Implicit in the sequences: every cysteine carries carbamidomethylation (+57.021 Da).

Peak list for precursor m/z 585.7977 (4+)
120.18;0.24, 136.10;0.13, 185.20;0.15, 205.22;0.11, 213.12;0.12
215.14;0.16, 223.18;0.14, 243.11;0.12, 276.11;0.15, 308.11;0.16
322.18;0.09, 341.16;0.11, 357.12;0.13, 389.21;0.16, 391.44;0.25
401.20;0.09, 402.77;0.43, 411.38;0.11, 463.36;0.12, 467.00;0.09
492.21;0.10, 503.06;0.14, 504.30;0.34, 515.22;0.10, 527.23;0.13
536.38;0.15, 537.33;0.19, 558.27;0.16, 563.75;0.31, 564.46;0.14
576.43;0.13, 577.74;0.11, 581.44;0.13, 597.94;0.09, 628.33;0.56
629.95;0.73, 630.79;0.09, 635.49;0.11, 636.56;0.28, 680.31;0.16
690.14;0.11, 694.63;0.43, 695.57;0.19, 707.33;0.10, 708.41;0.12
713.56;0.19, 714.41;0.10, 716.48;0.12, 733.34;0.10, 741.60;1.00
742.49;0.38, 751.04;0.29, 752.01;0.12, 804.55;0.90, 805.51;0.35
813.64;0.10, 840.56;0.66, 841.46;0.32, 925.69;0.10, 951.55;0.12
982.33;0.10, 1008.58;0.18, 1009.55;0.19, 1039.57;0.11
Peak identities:
y3	463.36
y5	707.33
y6	804.55
y6^2	402.77
y7	951.55
y8	1008.58
y10^2	629.95
y11^2	694.63
y12^2	751.04
b2	215.14
b6	628.33
b7	741.60
b8	840.56
p-H2O^4	581.44
immonium F	120.18
immonium Y	136.10
b7 isotope	742.49
y6 isotope	805.51
b8 isotope	841.46
Proposed peptide: TLRDAAIVLESYGFPDECKR, 0.99
PTMs: only the fixed ones
Molecular formula: C102H162N28O33S
Precursor error: +1.6 ppm
Matched intensity: 53%
Backbone bonds with an ion: 11 of 19
Protein: Photosystem reaction center subunit H (BK022_23265, A0A1S1P1D8)
Location: 53-72
Precursor neutral mass: 2339.162 Da
Order not shown by the fragments: T1-L2, R3-A6, S11-Y12, D16-E17, C18-R20

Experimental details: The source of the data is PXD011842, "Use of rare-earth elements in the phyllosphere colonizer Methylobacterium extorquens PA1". Material from Methylorubrum extorquens PA1 was analysed. Sample conditions: strain: PA1; material: bacterial cells. The sample was digested using trypsin. Mass spectrometer: Orbitrap Fusion. Fragmentation method: HCD. MS2 resolution: low (0.5 m/z tolerance).